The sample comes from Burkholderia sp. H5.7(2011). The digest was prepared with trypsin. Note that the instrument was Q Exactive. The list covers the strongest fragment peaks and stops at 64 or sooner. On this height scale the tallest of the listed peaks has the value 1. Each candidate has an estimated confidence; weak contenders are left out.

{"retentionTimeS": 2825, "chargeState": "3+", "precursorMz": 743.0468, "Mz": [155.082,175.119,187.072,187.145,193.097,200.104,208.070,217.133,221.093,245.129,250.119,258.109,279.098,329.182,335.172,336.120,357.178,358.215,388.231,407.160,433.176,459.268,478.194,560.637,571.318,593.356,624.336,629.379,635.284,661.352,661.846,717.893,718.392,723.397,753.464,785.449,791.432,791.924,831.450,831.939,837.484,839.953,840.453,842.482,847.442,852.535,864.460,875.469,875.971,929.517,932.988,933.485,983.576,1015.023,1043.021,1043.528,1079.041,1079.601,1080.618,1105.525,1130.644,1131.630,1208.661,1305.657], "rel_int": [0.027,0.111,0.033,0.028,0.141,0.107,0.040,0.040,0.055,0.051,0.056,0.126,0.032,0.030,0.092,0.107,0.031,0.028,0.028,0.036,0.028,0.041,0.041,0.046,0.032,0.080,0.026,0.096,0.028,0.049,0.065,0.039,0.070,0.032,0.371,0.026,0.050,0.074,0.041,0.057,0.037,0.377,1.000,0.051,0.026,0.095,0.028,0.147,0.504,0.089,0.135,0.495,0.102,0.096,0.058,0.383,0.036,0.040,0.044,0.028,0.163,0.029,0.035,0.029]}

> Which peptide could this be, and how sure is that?
AAGYDAPFLTVQEGVDRYVR (0.99)

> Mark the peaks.
175.119 y1; 200.104 b3; 478.194 b5; 593.356 y4; 661.352 y11^2; 717.893 y12^2; 791.432 y13^2; 831.450 y14-17^2; 839.953 y14^2; 847.442 y7-17; 864.460 y7; 875.469 y15^2; 932.988 y16^2; 1043.021 y18^2

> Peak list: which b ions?
b3 and b5.

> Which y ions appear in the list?
y1, y4, y7, y11, y12, y13, y14, y15, y16 and y18.